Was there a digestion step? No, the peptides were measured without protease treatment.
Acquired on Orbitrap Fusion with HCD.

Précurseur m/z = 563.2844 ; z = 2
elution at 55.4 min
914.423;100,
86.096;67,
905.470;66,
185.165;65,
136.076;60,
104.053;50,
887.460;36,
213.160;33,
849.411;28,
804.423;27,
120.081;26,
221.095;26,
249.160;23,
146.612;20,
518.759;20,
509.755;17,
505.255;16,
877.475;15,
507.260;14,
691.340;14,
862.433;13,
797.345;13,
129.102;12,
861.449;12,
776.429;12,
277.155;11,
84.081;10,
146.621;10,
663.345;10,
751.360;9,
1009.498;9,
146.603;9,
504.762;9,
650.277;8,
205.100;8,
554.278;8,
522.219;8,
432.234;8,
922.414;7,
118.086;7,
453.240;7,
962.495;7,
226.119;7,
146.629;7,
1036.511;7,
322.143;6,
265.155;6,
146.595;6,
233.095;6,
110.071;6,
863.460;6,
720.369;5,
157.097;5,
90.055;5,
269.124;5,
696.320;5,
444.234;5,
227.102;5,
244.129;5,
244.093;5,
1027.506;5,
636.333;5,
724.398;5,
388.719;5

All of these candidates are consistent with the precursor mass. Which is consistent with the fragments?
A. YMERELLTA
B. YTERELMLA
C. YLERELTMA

Pick C, YLERELTMA.

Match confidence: almost certain
Assignments: y1 at 90.06, y2 at 221.10, y3 at 322.14, y6 at 720.37, y7 at 849.41, y8 at 962.50, b2 at 277.16, b5 at 691.34, b6 at 804.42, b7 at 905.47, b7²⁺ at 453.24, b8 at 1036.51, b8²⁺ at 518.76, b7-H2O at 887.46, b7-H2O²⁺ at 444.23, b8-H2O²⁺ at 509.76, a2 at 249.16, a5 at 663.35, a6 at 776.43, a7 at 877.48, precursor-H2O²⁺ at 554.28, int TM-CO at 205.10, int TM at 233.10, L/I immonium at 86.10, M immonium at 104.05, Y immonium at 136.08
Probably co-isolated: VIYDKDQFV (2+, m/z 563.79): y1 at 118.09, b2 at 213.16, y2 at 265.16, y5 at 636.33, y6 at 751.36, b7 at 862.43, y7 at 914.42, b8 at 1009.50, y8 at 1027.51